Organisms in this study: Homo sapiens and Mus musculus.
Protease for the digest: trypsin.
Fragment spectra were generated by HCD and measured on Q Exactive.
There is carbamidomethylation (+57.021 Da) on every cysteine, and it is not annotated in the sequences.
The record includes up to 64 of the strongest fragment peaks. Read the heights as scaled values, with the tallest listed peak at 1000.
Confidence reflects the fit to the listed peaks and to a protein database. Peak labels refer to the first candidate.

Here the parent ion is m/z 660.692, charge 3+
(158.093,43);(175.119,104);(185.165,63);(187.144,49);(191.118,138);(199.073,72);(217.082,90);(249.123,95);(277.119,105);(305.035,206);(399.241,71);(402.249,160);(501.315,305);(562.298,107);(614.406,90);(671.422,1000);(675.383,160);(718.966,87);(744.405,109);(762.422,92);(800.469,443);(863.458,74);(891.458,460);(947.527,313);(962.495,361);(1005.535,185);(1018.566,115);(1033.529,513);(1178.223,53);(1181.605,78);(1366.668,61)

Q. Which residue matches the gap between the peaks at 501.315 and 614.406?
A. That is a gap of 113.091, so it matches leucine or isoleucine (L/I) (residue mass 113.084).

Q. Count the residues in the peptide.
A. It contains 17 residues.

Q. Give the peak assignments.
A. y1 (175.119); y3 (402.249); y4 (501.315); y5 (614.406); y6 (671.422); y7 (800.469); y8 (947.527); y9 (1018.566); b3 (399.241); b4 (562.298); b5 (675.383); b6 (762.422); b7 (891.458); b8 (962.495); b9 (1033.529); b12 (1366.668); y1-NH3 (158.093); b3-H2O(2+) (191.118); b6-H2O (744.405); a7 (863.458); a9 (1005.535); internal-SE-H2O (199.073); internal-SE (217.082); internal-FE-CO (249.123); internal-FE (277.119)

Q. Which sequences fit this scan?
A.
  RLEYISEAAFEGLVNLR - very strong, 99%